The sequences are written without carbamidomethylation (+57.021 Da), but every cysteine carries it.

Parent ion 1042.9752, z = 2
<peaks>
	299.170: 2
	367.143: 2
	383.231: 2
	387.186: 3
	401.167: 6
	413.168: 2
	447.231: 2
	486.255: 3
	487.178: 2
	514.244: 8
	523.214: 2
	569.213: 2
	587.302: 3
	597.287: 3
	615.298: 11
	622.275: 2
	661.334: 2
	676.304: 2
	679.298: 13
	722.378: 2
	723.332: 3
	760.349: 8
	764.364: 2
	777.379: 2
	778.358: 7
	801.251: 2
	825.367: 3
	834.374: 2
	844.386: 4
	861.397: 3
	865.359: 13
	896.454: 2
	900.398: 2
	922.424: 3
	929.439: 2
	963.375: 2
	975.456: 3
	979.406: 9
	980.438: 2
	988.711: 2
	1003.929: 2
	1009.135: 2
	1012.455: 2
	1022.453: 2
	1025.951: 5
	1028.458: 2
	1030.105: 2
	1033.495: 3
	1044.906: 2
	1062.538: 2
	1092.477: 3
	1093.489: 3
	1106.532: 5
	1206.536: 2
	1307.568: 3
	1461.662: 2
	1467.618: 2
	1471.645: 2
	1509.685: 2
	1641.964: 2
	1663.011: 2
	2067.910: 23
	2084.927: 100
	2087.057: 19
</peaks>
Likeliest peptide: GDLDLTYTNLNADGTCWR (prob. 0.99)
Mods: only the fixed ones; Molecular formula: C88H133N25O32S; Precursor error: +4.3 ppm; Backbone bonds with an ion: 11 of 17; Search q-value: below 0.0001; Measured neutral mass: 2083.936 Da
Assigned peaks: int LNA = 299.17 | b4 = 401.17 | a5 = 486.26 | b5 = 514.24 | a6 = 587.30 | b6-H2O = 597.29 | b6 = 615.30 | y4 = 622.28 | y5 = 679.30 | b7-H2O = 760.35 | b7 = 778.36 | y14-NH3++ = 834.37 | b8-H2O = 861.40 | y7 = 865.36 | y15++ = 900.40 | b9-H2O = 975.46 | y8 = 979.41 | y9 = 1092.48 | y9 isotope = 1093.49 | b10 = 1106.53 | y10 = 1206.54 | y11 = 1307.57 | precursor = 2084.93

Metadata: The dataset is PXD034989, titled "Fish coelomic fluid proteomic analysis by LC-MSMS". Proteolysis: trypsin. What were the spectra measured on? timsTOF Pro.